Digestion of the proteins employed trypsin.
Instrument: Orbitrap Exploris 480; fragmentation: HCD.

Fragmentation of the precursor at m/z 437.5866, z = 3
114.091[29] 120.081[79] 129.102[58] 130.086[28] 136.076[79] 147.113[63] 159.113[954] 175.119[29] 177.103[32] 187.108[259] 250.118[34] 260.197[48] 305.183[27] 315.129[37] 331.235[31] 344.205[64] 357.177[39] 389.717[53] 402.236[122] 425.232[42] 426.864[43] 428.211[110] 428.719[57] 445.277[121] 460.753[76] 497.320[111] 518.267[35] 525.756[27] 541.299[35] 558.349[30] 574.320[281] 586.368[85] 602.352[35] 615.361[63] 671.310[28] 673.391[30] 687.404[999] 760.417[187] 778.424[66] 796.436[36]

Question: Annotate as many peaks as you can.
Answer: 147.113 is y1; 305.183 is y3; 402.236 is y4; 602.352 is y6; 497.320 is b4; 796.436 is b7; 129.102 is y1-H2O; 130.086 is y1-NH3; 187.108 is y2-NH3; 778.424 is b7-H2O; 389.717 is b7-H2O++

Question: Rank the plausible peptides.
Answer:
- IRINPDSLPTGK - 0.99

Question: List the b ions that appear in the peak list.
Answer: b4 and b7.